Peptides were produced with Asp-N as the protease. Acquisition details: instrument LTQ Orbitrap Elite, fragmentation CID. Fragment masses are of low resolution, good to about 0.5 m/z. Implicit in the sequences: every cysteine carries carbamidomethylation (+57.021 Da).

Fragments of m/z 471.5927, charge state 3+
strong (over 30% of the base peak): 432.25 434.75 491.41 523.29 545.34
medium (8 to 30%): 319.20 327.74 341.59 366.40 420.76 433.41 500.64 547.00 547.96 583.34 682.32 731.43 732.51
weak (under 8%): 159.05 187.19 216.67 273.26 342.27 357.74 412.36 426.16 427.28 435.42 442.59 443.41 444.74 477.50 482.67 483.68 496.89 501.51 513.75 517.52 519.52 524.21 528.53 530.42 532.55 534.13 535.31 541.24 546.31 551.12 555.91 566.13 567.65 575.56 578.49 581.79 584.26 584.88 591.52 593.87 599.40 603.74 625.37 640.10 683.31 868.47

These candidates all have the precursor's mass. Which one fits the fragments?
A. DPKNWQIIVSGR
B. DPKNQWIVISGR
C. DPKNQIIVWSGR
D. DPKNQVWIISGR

Option: D; peptide: DPKNQVWIISGR. Matching b and y ions: 4 for A, 8 for B, 5 for C and 15 for D.

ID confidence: 0.99
Peak annotations: y3 (319.20), y4 (432.25), y5 (545.34), y6 (731.43), y6(2+) (366.40), b5 (583.34), b6 (682.32), b6(2+) (341.59), b7 (868.47), b7(2+) (434.75), b8(2+) (491.41), b9(2+) (547.96), immonium W (159.05), y5 iso1 (546.31), b5 iso1 (584.26), b6 iso1 (683.31), y6 iso1 (732.51)